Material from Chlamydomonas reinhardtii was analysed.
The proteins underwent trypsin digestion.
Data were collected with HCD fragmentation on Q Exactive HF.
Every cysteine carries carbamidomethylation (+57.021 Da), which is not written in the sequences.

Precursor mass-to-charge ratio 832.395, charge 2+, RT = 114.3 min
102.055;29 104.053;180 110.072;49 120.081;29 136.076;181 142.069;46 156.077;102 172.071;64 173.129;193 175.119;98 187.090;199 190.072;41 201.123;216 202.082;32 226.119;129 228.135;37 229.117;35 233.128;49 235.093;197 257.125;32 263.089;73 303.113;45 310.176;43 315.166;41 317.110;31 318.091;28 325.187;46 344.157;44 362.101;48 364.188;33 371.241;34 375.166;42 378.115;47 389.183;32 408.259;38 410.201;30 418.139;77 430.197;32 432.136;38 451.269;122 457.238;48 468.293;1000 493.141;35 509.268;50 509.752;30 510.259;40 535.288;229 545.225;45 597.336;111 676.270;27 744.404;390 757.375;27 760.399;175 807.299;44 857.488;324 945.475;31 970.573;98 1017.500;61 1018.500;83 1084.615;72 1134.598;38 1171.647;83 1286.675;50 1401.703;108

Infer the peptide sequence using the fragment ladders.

The precursor has m/z 832.395 and charge 2+, which gives a neutral mass of 1662.775 Da.

y ions, from the C-terminus, starting at water plus a proton (19.018):
y1 175.119: +156.101 = R
y3 371.241: +196.122 = a gap (could be P + V, in either order)
y4 468.293: +97.052 = P
y5 597.336: +129.043 = E
y6 744.404: +147.068 = F
y7 857.488: +113.084 = L/I
y8 970.573: +113.085 = L/I
y9 1084.615: +114.042 = N
y10 1171.647: +87.032 = S
y11 1286.675: +115.028 = D
y12 1401.703: +115.028 = D
MH+ - last y ion: 262.08 = a gap (could be D + F, or D + M(+15.99), or M + M, in either order)

b ladder as read from the N-terminus, with a proton (1.007) as the base:
b2 263.089: +262.082 = a gap (could be D + F, or D + M(+15.99), or M + M, in either order)
b3 378.115: +115.026 = D
b4 493.141: +115.026 = D
b 807.299: +314.158 = a gap (could be K + W, in either order)

Combined: [262.082]DDSNLLFEP[196.122]R. These steps give only the mass of each gap. L is written for L/I.

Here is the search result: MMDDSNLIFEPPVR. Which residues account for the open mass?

262.082 Da is MM, whose residues add up to 262.081.
196.122 Da is PV, whose residues add up to 196.121.
Peptide mass: 1662.775 Da (calculated).

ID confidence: 99%
Labelled peaks:
  102.055 imm(E)
  104.053 imm(M)
  120.081 imm(F)
  175.119 y1
  202.082 int. SN
  228.135 int. NL
  235.093 a2
  263.089 b2
  315.166 int. SNL
  317.110 int. DSN
  318.091 int. DDS
  362.101 int. MDD
  371.241 y3
  378.115 b3
  432.136 int. DDSN
  451.269 y4-NH3
  468.293 y4
  493.141 b4
  597.336 y5
  744.404 y6
  807.299 b7
  857.488 y7
  970.573 y8
  1084.615 y9
  1171.647 y10
  1286.675 y11
  1401.703 y12